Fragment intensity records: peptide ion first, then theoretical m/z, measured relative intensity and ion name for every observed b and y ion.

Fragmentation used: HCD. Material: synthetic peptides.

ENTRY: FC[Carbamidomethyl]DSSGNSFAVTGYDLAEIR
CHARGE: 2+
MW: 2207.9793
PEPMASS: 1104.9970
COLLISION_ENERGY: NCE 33
#|mz|Abund|ion
1|1901.8876|0.081|y18
2|1699.8286|0.111|y16
3|1612.7965|0.219|y15
4|1555.7751|0.111|y14
5|1441.7322|0.295|y13
6|1354.7002|0.393|y12
7|1207.6317|0.611|y11
8|1136.5946|0.444|y10
9|1037.5262|1.000|y9
10|936.4785|0.459|y8
11|879.4570|0.100|y7
12|716.3937|0.153|y6
13|601.3668|0.449|y5
14|510.1653|0.071|b4
15|488.2827|0.213|y4
16|423.1333|0.242|b3
17|417.2456|0.114|y3
18|308.1064|0.203|b2
19|288.2030|0.352|y2
20|175.1190|0.448|y1

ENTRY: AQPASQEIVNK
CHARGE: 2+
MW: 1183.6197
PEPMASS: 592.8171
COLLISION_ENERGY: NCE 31
#|mz|Abund|ion
1|1038.5215|0.039|b10
2|985.5313|0.410|y9
3|924.4785|0.015|b9
4|888.4785|0.040|y8
5|817.4414|0.144|y7
6|730.4094|0.035|y6
7|712.3260|0.015|b7
8|602.3508|0.039|y5
9|493.2693|0.566|y9 2+
10|473.3082|0.042|y4
11|455.2249|0.011|b5
12|444.7429|0.012|y8 2+
13|409.2243|0.023|y7 2+
14|360.2242|0.079|y3
15|297.1557|0.048|b3
16|261.1557|0.139|y2
17|200.1030|0.363|b2
18|147.1128|1.000|y1

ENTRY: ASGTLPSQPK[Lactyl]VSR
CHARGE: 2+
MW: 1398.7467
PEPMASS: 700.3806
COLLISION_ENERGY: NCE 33
#|mz|Abund|ion
1|1241.6848|0.011|y11
2|1184.6633|0.008|y10
3|1083.6157|0.077|y9
4|970.5316|1.000|y8
5|873.4789|0.068|y7
6|786.4468|0.032|y6
7|742.3730|0.003|b8
8|658.3882|0.166|y5
9|561.3355|0.005|y4
10|542.3115|0.017|y9 2+
11|485.7694|0.118|y8 2+
12|430.2296|0.026|b5
13|361.2194|0.011|y3
14|317.1456|0.079|b4
15|262.1510|0.025|y2
16|216.0979|0.013|b3
17|175.1190|0.021|y1
18|159.0764|0.035|b2

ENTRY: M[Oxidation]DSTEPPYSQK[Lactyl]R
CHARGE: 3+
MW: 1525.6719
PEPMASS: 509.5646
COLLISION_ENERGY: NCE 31
#|mz|Abund|ion
1|947.4945|0.030|y7
2|937.3608|0.025|b8
3|850.4418|0.461|y6
4|774.2974|0.060|b7
5|753.3890|0.496|y5
6|677.2447|0.185|b6
7|590.3256|1.000|y4
8|589.2960|0.115|y9 2+
9|580.1919|0.477|b5
10|503.2936|0.285|y3
11|474.2509|0.703|y7 2+
12|451.1493|0.070|b4
13|425.7245|0.172|y6 2+
14|377.1981|0.158|y5 2+
15|375.2350|0.200|y2
16|350.1017|0.116|b3
17|295.6665|0.080|y4 2+
18|263.0696|0.307|b2
19|188.1212|0.012|y2 2+
20|175.1190|0.723|y1

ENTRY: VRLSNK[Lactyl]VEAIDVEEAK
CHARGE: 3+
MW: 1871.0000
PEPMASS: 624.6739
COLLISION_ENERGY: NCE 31
#|mz|Abund|ion
1|1297.7111|0.010|b11
2|1102.5626|0.090|y10
3|1069.6000|0.056|b9
4|1003.4942|0.708|y9
5|998.5629|0.354|b8
6|886.9731|0.027|y15 2+
7|874.4517|0.551|y8
8|869.5203|0.222|b7
9|803.4146|0.417|y7
10|770.4519|0.746|b6
11|752.3805|0.014|y13 2+
12|690.3304|0.596|y6
13|575.3035|0.130|y5
14|570.3358|0.105|b5
15|535.3036|0.117|b9 2+
16|476.2351|0.215|y4
17|437.7295|0.032|y8 2+
18|435.2638|0.084|b7 2+
19|402.2109|0.083|y7 2+
20|385.7296|1.000|b6 2+
21|369.2609|0.016|b3
22|347.1925|0.195|y3
23|288.1554|0.035|y5 2+
24|256.1768|0.035|b2
25|218.1499|0.220|y2
26|147.1128|0.497|y1

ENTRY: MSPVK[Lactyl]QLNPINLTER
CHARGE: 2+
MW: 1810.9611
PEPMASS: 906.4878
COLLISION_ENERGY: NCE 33
#|mz|Abund|ion
1|1593.8959|0.066|y13
2|1496.8431|0.086|y12
3|1397.7747|0.542|y11
4|1197.6586|0.739|y10
5|1180.6394|0.146|b10
6|1069.6000|0.675|y9
7|970.5026|0.027|b8
8|956.5160|0.847|y8
9|856.4597|0.047|b7
10|842.4730|1.000|y7
11|797.4516|0.120|y13 2+
12|745.4203|0.035|y6
13|743.3756|0.057|b6
14|699.3910|0.047|y11 2+
15|632.3362|0.159|y5
16|615.3171|0.129|b5
17|518.2933|0.120|y4
18|415.2010|0.049|b4
19|405.2092|0.125|y3
20|316.1326|0.037|b3
21|304.1616|0.057|y2
22|219.0798|0.033|b2
23|175.1190|0.221|y1

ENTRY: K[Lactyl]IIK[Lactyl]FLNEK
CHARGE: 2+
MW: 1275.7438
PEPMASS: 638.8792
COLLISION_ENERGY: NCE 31
#|mz|Abund|ion
1|1130.6456|0.037|b8
2|1076.6350|0.329|y8
3|963.5510|1.000|y7
4|850.4669|1.000|y6
5|774.4760|0.215|b5
6|650.3508|0.840|y5
7|627.4076|0.116|b4
8|538.8212|0.040|y8 2+
9|503.2824|0.215|y4
10|482.2791|0.117|y7 2+
11|427.2915|0.391|b3
12|390.1983|0.448|y3
13|314.2074|0.890|b2
14|276.1554|0.199|y2
15|147.1128|0.602|y1

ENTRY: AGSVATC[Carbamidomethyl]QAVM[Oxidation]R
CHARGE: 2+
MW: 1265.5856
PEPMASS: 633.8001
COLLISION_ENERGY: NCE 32
#|mz|Abund|ion
1|952.4339|0.003|y8
2|945.4459|1.000|b10
3|846.3774|0.010|b9
4|775.3403|0.025|b8
5|620.3185|0.372|y5
6|526.2548|0.006|y9 2+
7|492.2599|0.313|y4
8|487.2511|0.139|b6
9|476.7206|0.021|y8 2+
10|421.2228|0.246|y3
11|386.2034|0.120|b5
12|322.1544|0.273|y2
13|315.1663|0.268|b4
14|216.0979|0.704|b3
15|175.1190|0.611|y1
16|129.0659|0.150|b2

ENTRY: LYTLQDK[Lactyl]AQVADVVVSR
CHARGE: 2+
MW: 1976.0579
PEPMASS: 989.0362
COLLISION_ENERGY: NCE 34
#|mz|Abund|ion
1|1700.9177|0.065|y15
2|1599.8701|0.128|y14
3|1486.7860|0.367|y13
4|1358.7274|0.649|y12
5|1243.7004|0.389|y11
6|1043.5844|0.701|y10
7|972.5472|1.000|y9
8|844.4887|0.364|y8
9|745.4203|0.424|y7
10|674.3832|0.122|y6
11|619.3450|0.043|b5
12|559.3562|0.412|y5
13|460.2878|0.213|y4
14|378.2024|0.369|b3
15|361.2194|0.137|y3
16|277.1547|0.335|b2
17|262.1510|0.208|y2
18|175.1190|0.266|y1

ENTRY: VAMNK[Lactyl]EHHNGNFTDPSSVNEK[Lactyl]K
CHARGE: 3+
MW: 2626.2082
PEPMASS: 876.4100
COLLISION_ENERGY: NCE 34
#|mz|Abund|ion
1|1176.5742|0.195|y10
2|960.4996|1.000|y8
3|863.4469|0.209|y7
4|834.3652|0.128|b14 2+
5|776.4149|0.171|y6
6|652.7936|0.329|b11 2+
7|590.3144|0.278|y4
8|347.2289|0.417|y2
9|171.1128|0.244|b2